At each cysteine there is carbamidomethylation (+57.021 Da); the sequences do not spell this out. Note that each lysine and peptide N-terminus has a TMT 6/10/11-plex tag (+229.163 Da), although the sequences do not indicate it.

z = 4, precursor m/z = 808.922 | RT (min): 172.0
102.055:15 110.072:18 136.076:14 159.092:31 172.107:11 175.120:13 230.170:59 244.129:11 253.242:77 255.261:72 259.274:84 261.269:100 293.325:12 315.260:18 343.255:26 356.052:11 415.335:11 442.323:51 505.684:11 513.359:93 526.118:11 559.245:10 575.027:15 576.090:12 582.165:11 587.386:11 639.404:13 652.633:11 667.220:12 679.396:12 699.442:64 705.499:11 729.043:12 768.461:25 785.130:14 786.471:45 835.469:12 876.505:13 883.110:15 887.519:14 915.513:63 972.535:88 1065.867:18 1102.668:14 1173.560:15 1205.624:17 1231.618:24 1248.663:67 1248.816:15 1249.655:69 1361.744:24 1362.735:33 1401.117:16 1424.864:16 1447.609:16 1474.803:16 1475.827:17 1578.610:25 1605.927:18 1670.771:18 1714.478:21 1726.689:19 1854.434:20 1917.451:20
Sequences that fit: {"IVAWSEGPCTNQWLIGQEECLKR": 0.99}
Calculated monoisotopic mass: 3231.6575 Da; Bonds covered: 10 of 22; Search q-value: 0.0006; Protein match: N-acetyl-D-glucosamine kinase (MGAL_10B071973, A0A8B6CSN9); Location: 28-50; Protein's organism: Mytilus galloprovincialis; Precursor neutral mass: 3231.659 Da
Marked peaks:
102.055 15 E immonium
110.072 18 ?
136.076 14 ?
159.092 31 W immonium
172.107 11 ?
175.120 13 y1
230.170 59 tag ion
244.129 11 ?
253.242 77 ?
255.261 72 ?
259.274 84 ?
261.269 100 ?
293.325 12 ?
315.260 18 a1
343.255 26 b1
356.052 11 ?
415.335 11 ?
442.323 51 b2
505.684 11 ?
513.359 93 b3
526.118 11 ?
559.245 10 ?
575.027 15 ?
576.090 12 ?
582.165 11 ?
587.386 11 ?
639.404 13 ?
652.633 11 ?
667.220 12 ?
679.396 12 ?
699.442 64 b4
705.499 11 ?
729.043 12 ?
768.461 25 b5-H2O
785.130 14 ?
786.471 45 b5
835.469 12 ?
876.505 13 ?
883.110 15 ?
887.519 14 a6
915.513 63 b6
972.535 88 b7
1065.867 18 ?
1102.668 14 ?
1173.560 15 ?
1205.624 17 ?
1231.618 24 y8-NH3
1248.663 67 y8
1248.816 15 ?
1249.655 69 ?
1361.744 24 y9
1362.735 33 ?
1401.117 16 ?
1424.864 16 ?
1447.609 16 ?
1474.803 16 ?
1475.827 17 ?
1578.610 25 ?
1605.927 18 ?
1670.771 18 ?
1714.478 21 ?
1726.689 19 ?
1854.434 20 ?
1917.451 20 ?

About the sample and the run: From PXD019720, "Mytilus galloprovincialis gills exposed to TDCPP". The sample under study is from Mytilus galloprovincialis. Conditions of this sample: run type: fraction series; material: gills; mixed conditions: control, solvent control (acetone) and TDCPP 10 µg/L at 7 and 28 days; extract: high pH reversed-phase peptide fraction; fraction: fraction 7. Protein cleavage by trypsin. Source instrument: LTQ Orbitrap Elite.